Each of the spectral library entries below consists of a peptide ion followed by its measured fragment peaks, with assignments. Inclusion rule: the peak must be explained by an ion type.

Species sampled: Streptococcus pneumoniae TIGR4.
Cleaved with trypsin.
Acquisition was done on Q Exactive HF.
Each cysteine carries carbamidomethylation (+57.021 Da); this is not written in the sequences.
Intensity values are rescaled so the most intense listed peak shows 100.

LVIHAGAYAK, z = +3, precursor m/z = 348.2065
(84.081 | 25.2) = Imm-K-NH3
(86.097 | 100.0) = Imm-L/I
(110.072 | 41.3) = Imm-H
(129.102 | 22.7) = y1-H2O
(130.086 | 11.0) = y1-NH3
(136.076 | 26.6) = Imm-Y
(147.112 | 24.0) = y1
(185.165 | 35.6) = a2
(218.151 | 11.5) = y2
(359.188 | 33.1) = y7^2
(509.270 | 11.7) = y5
(580.306 | 21.9) = y6
Assignment confidence: 0.99

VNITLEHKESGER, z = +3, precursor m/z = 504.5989
(110.072 | 38.0) = Imm-H
(175.119 | 46.2) = y1
(186.122 | 24.5) = a2
(197.091 | 42.5) = b2-NH3
(200.140 | 45.7) = internal NI-CO
(214.120 | 100.0) = b2
(228.132 | 28.2) = internal NI
(249.100 | 24.0) = internal EH-H2O
(267.106 | 25.7) = internal EH
(421.709 | 35.3) = y7^2
(448.220 | 55.4) = y4
(477.226 | 34.0) = y8-H2O^2
(542.773 | 38.0) = y9^2
(577.259 | 72.3) = y5
(705.349 | 61.9) = y6
(842.409 | 65.5) = y7
(971.445 | 50.5) = y8
Assignment confidence: 0.99

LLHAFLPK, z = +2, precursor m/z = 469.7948
(70.066 | 58.6) = Imm-P
(84.081 | 30.0) = Imm-K-NH3
(86.097 | 99.2) = Imm-L/I
(110.072 | 79.8) = Imm-H
(129.102 | 39.0) = y1-H2O
(147.113 | 19.3) = y1
(199.180 | 36.5) = a2
(209.103 | 42.7) = internal HA
(226.154 | 27.6) = y2-H2O
(244.165 | 100.0) = y2
(251.152 | 30.3) = internal LH
(322.185 | 29.7) = internal LHA
(356.710 | 40.3) = y6^2
(364.234 | 22.0) = b3
(435.271 | 14.3) = b4
(575.359 | 18.9) = y5
Assignment confidence: 0.99

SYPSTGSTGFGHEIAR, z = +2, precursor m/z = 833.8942
(136.075 | 31.9) = Imm-Y
(157.098 | 34.1) = internal PS-CO
(167.082 | 29.5) = internal PS-H2O
(175.119 | 22.5) = y1
(185.092 | 38.0) = internal PS
(223.108 | 100.0) = a2
(359.235 | 26.9) = y3
(494.253 | 19.1) = y9^2
(682.366 | 53.1) = y6
(829.429 | 23.6) = y7
(886.455 | 70.9) = y8
(1074.544 | 27.3) = y10
(1131.540 | 59.2) = y11
(1232.584 | 43.8) = y12
(1319.641 | 31.3) = y13
Assignment confidence: 0.98